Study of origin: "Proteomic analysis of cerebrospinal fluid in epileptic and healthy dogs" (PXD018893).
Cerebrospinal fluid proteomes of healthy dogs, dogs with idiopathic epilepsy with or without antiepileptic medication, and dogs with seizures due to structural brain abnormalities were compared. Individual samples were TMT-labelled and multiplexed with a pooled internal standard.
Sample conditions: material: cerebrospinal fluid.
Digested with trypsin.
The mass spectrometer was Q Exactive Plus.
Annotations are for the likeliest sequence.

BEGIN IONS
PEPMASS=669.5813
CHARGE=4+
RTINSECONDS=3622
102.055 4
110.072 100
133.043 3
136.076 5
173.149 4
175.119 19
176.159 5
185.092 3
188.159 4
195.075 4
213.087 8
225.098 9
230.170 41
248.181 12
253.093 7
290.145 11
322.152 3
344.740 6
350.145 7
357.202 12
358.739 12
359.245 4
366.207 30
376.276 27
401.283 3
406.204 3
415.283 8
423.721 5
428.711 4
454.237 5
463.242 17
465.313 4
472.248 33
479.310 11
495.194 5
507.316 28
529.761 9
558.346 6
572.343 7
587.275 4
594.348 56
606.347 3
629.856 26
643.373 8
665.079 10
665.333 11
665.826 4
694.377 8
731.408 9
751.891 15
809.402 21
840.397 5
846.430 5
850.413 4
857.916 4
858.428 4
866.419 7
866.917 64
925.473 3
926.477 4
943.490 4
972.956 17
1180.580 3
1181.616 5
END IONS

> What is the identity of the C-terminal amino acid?
K = lysine.

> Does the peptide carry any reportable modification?
Yes - a TMT 6/10/11-plex tag on the N-terminus, a TMT 6/10/11-plex tag on K1 and a TMT 6/10/11-plex tag on K17.

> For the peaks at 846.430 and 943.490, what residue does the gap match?
Gap: 97.060 | Match: proline (P) | Residue mass: 97.053

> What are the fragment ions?
102.055 [immonium E], 110.072 [immonium H], 185.092 [int(DP-CO)], 213.087 [int(DP)], 225.098 [int(HS)], 230.170 [tag ion], 253.093 [int(DH)], 350.145 [int(PDH)], 357.202 [y4-H2O^2], 358.739 [b2^2], 359.245 [y1-NH3], 366.207 [y4^2], 376.276 [y1], 415.283 [b3^2], 423.721 [y5^2], 463.242 [y6-H2O^2], 472.248 [y6^2], 479.310 [b4^2], 507.316 [y2], 529.761 [y7^2], 572.343 [b6^2], 587.275 [y8^2], 594.348 [y3], 629.856 [b7^2], 665.079 [prec-H2O^4], 665.333 [prec-H2O^4 M+1], 694.377 [b8^2], 731.408 [y4], 751.891 [b9^2], 809.402 [b10^2], 846.430 [y5], 857.916 [b11-H2O^2], 866.917 [b11^2], 925.473 [y6-H2O], 943.490 [y6], 972.956 [b13^2]

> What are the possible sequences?
(tmt)-K(tmt)ELQGEDEDDDPDHSMK(tmt)
Reliability: 0.99

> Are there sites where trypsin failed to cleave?
1 missed, following K1.

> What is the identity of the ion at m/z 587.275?
The signal at m/z 587.275 is annotated y8^2: the last 8 residues (DDPDHSMK), charge 2+.